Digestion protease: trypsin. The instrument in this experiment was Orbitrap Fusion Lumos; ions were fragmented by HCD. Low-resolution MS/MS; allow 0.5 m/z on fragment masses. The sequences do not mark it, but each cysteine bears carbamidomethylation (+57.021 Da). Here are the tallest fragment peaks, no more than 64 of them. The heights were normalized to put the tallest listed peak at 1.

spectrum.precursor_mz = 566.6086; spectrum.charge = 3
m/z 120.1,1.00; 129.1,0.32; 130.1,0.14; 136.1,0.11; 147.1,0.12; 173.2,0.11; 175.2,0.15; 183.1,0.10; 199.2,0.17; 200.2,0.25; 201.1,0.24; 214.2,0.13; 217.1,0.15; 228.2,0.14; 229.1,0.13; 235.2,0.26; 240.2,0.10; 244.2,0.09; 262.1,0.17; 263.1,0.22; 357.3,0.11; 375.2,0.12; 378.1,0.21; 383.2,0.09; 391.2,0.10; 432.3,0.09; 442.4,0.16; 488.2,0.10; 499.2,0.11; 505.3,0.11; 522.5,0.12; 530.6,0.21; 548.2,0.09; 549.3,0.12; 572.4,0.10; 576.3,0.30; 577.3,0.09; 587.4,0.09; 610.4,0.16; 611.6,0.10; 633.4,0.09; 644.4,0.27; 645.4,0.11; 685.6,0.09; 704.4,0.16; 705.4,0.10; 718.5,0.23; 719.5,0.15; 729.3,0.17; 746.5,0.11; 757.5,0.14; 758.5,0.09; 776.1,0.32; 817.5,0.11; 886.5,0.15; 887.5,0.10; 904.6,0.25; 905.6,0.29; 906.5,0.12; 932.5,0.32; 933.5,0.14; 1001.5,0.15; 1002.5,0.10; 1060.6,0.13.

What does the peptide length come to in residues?
Length: 14 residues.

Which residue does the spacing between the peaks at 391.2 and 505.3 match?
The interval measures 114.1 and matches asparagine (N), residue mass 114.0.

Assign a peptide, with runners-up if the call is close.
#1 FDDFLKDLQANESR: confident, 99%

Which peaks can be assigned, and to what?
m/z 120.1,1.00 immonium F; 129.1,0.32 none; 130.1,0.14 none; 136.1,0.11 none; 147.1,0.12 none; 173.2,0.11 none; 175.2,0.15 y1; 183.1,0.10 none; 199.2,0.17 none; 200.2,0.25 none; 201.1,0.24 none; 214.2,0.13 none; 217.1,0.15 none; 228.2,0.14 none; 229.1,0.13 none; 235.2,0.26 a2; 240.2,0.10 none; 244.2,0.09 y2-H2O; 262.1,0.17 y2; 263.1,0.22 b2; 357.3,0.11 none; 375.2,0.12 none; 378.1,0.21 b3; 383.2,0.09 none; 391.2,0.10 y3; 432.3,0.09 b7-H2O++; 442.4,0.16 none; 488.2,0.10 none; 499.2,0.11 none; 505.3,0.11 y4; 522.5,0.12 none; 530.6,0.21 none; 548.2,0.09 none; 549.3,0.12 none; 572.4,0.10 none; 576.3,0.30 y5; 577.3,0.09 y5 isotope; 587.4,0.09 y10++; 610.4,0.16 none; 611.6,0.10 none; 633.4,0.09 none; 644.4,0.27 none; 645.4,0.11 none; 685.6,0.09 none; 704.4,0.16 y6; 705.4,0.10 none; 718.5,0.23 y12++; 719.5,0.15 none; 729.3,0.17 none; 746.5,0.11 none; 757.5,0.14 none; 758.5,0.09 none; 776.1,0.32 y13++; 817.5,0.11 y7; 886.5,0.15 none; 887.5,0.10 none; 904.6,0.25 none; 905.6,0.29 none; 906.5,0.12 none; 932.5,0.32 y8; 933.5,0.14 y8 isotope; 1001.5,0.15 none; 1002.5,0.10 none; 1060.6,0.13 y9.

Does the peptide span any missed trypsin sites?
1 altogether: after K6.

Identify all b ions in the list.
b2 and b3.

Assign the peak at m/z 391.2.
The peak at m/z 391.2 is assigned to y3, which represents the last 3 residues (ESR), charge 1+.

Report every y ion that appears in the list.
y1, y2, y3, y4, y5, y6, y7, y8, y9, y10, y12 and y13.